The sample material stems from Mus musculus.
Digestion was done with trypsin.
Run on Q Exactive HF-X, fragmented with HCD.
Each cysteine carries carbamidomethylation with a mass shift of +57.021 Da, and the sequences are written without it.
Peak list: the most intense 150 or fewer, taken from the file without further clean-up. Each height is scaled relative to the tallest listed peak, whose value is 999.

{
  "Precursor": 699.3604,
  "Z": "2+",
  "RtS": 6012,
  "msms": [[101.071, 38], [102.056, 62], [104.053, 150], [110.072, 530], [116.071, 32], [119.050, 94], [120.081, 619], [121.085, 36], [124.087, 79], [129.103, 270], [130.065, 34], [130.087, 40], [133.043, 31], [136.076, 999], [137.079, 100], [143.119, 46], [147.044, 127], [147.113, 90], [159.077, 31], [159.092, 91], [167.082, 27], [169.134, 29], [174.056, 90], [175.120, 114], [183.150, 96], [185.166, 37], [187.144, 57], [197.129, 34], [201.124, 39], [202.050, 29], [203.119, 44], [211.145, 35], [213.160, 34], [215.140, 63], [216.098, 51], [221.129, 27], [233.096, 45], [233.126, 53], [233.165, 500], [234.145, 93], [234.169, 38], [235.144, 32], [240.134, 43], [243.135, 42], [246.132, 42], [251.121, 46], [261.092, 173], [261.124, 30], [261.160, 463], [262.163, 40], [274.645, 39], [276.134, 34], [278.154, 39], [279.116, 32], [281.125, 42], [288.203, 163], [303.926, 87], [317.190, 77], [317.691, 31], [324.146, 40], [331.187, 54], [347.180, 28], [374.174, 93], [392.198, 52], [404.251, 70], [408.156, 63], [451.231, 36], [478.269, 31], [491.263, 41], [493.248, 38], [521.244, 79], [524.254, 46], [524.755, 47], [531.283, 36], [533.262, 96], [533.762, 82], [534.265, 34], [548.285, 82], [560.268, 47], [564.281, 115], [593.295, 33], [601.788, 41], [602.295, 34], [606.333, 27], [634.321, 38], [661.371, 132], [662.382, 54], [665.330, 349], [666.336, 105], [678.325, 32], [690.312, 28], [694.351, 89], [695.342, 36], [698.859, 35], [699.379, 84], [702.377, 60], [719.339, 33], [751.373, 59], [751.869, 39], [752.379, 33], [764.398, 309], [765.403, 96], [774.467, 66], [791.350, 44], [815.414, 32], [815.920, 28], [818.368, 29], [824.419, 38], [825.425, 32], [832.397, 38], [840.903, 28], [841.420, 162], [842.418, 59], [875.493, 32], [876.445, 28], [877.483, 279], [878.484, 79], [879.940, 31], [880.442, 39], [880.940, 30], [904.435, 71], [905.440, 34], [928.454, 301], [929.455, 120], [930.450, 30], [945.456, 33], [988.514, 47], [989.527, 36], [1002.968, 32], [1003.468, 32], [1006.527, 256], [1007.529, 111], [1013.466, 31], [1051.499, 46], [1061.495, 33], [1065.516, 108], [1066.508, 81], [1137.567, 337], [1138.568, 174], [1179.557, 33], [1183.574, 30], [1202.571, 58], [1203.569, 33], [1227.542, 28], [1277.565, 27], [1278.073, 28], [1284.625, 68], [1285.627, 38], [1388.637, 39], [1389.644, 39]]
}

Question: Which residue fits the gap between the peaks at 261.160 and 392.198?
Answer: Here the gap is 131.038, a match for methionine (M) with its residue mass of 131.040.

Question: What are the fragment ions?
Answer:
  102.06 E immonium
  104.05 M immonium
  120.08 F immonium
  121.09 F immonium M+1
  129.10 y1-H2O
  130.09 y1-NH3
  133.04 C(cam) immonium
  147.11 y1
  233.17 a2
  234.15 y2
  234.17 a2 M+1
  261.16 b2
  262.16 b2 M+1
  374.17 internal MEL
  392.20 b3
  404.25 y4
  408.16 internal FME
  493.25 a4
  521.24 b4
  564.28 y5
  665.33 y6
  666.34 y6 M+1
  764.40 y7
  765.40 y7 M+1
  877.48 y8
  878.48 y8 M+1
  988.51 y9-H2O
  1006.53 y9
  1007.53 y9 M+1
  1051.50 b9
  1137.57 y10
  1138.57 y10 M+1
  1284.63 y11
  1285.63 y11 M+1

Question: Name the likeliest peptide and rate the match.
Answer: LFMELVTCGLSK
Confidence in the match: confident
Close rivals: nothing close
Likely co-fragmented peptide: FRCPETLFQPSFIGMESAGIHETTYNSIMK (5+, m/z 699.13): y2 278.15, y4 478.27, b6 791.35, b7 904.44, b9 1179.56